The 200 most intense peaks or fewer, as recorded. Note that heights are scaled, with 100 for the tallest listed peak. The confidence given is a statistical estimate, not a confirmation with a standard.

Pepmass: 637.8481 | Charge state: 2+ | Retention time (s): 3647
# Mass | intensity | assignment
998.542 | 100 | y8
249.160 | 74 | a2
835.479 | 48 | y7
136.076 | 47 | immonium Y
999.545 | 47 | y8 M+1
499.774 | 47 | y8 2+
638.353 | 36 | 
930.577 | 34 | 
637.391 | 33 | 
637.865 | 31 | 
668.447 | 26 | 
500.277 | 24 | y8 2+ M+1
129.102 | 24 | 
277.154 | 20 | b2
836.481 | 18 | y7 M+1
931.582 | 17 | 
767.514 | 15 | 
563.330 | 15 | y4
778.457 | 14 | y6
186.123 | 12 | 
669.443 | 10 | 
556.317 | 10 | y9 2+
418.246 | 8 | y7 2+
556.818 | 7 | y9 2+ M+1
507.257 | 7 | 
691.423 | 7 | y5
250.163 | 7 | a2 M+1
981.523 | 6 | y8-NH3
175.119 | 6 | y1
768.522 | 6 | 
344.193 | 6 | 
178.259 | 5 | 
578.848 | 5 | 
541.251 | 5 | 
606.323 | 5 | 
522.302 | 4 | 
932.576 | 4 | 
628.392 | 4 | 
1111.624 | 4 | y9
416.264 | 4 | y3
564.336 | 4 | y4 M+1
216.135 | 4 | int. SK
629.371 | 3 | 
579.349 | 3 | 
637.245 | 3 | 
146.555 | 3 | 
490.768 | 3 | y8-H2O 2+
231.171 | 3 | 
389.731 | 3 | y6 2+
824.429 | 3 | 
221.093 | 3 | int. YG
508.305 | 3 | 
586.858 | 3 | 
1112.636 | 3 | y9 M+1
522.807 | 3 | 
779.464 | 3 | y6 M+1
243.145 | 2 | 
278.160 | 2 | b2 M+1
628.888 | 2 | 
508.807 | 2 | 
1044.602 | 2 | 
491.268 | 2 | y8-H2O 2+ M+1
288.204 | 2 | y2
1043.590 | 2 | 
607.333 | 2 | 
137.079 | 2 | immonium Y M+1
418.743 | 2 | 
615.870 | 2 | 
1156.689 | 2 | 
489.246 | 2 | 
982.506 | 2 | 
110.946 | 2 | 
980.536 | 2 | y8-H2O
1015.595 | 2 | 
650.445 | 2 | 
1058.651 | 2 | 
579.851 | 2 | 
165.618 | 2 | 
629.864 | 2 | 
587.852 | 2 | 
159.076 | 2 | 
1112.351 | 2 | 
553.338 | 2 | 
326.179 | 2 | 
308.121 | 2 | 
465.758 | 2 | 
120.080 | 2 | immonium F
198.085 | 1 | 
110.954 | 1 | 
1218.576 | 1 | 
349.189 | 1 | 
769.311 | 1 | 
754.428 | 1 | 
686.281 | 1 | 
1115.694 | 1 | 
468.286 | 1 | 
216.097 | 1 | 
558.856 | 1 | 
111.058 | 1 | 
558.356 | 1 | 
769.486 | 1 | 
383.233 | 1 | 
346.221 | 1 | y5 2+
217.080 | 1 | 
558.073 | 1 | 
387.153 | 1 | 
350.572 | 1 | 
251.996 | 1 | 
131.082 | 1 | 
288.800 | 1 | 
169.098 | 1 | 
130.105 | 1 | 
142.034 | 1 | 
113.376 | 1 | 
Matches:
1. YIYGSKFQLR | 99%
Modifications: none; Chemical formula: C61H91N15O15; Bond coverage: 9 of 9; Protein match: Ribonuclease P protein subunit p29 (POP4, O95707); Taxon: Homo sapiens; Neutral mass: 1273.682 Da; Order taken from the database: none

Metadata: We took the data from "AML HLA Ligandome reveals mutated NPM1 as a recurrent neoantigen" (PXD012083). Sampled organism(s): Homo sapiens. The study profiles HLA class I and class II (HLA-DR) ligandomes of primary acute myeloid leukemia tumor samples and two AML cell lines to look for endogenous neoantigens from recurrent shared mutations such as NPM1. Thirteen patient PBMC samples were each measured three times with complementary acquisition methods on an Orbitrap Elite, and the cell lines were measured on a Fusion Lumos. Conditions of this sample: clinical group: acute myeloid leukemia; extract: HLA-bound peptides (immunoprecipitation). Enzyme field: none; sample not digested. The fragmentation method was HCD.